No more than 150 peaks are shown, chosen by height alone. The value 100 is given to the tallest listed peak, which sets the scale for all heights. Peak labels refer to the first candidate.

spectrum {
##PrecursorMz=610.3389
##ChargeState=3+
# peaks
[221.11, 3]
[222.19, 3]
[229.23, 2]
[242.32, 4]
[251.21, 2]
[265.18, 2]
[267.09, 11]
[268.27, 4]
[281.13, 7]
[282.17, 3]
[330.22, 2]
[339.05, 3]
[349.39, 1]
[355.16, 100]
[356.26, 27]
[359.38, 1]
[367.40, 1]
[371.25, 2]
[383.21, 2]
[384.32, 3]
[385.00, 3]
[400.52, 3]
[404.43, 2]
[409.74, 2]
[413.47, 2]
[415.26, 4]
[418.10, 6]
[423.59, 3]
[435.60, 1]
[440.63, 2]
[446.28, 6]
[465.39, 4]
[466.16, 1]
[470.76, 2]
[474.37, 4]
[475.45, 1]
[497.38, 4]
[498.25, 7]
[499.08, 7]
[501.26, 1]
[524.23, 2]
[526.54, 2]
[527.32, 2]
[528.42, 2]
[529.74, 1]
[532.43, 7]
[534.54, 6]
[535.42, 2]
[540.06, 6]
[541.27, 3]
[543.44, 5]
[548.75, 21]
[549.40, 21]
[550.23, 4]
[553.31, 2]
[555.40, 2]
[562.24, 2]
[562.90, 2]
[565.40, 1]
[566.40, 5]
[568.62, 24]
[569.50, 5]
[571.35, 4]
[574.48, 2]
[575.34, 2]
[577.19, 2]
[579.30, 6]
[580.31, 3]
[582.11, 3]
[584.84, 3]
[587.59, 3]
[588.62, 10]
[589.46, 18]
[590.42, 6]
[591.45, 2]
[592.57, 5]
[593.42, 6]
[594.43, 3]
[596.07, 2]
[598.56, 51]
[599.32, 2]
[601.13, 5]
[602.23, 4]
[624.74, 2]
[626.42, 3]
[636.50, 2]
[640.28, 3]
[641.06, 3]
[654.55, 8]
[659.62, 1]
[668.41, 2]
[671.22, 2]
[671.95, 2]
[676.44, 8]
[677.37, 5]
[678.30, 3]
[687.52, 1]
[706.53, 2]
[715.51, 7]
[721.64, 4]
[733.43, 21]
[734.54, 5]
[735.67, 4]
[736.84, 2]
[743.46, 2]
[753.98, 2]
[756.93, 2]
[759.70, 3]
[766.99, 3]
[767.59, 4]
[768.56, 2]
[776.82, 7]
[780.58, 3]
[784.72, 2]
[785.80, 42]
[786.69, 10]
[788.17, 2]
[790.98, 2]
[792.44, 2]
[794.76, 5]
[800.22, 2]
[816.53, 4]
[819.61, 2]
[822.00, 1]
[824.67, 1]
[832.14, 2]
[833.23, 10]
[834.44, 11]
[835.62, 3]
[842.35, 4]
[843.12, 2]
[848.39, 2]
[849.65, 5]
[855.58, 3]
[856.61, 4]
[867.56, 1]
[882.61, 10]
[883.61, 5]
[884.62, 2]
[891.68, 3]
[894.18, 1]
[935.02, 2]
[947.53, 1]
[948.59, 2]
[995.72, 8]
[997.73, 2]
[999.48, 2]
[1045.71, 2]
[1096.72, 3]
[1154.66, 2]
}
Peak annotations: y(5) 532.43; y(5)^2+ 267.09; y(6) +G 589.46; y(7) +S 676.44; y(8) +G 733.43; y(9) +T 834.44; y(12)^2+ +IDL 588.62; b(6) 654.55; b(7) +I 767.59; b(8) +D 882.61; b(9) +L 995.72; b(10) +T 1096.72; b(10)^2+ 548.75; b(16)^2+ 785.80; y(8)-H2O 715.51; b(11)-H2O^2+ 568.62; b(17)-H2O^2+ 833.23; y(6) 13C 590.42; y(8) 13C 734.54; b(7) 13C 768.56; y(9) 13C 835.62; b(8) 13C 883.61
Candidate sequences:
* IQGIEIIDLTGSGGNTLK (99%)
PTMs: none
Chemical formula: C79H137N21O28
Calculated mass: 1827.9942 Da
Backbone bonds with an ion: 9 of 17
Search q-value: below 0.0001
Order not fixed by the main ion series: I1-I6, G14-T16, L17-K18

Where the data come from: Species listed for the study: Bathymodiolus thermophilus and Bathymodiolus azoricus. Recorded for this sample: material: gill tissue. The enzyme used for digestion was trypsin. Fragment tolerance: 0.5 m/z.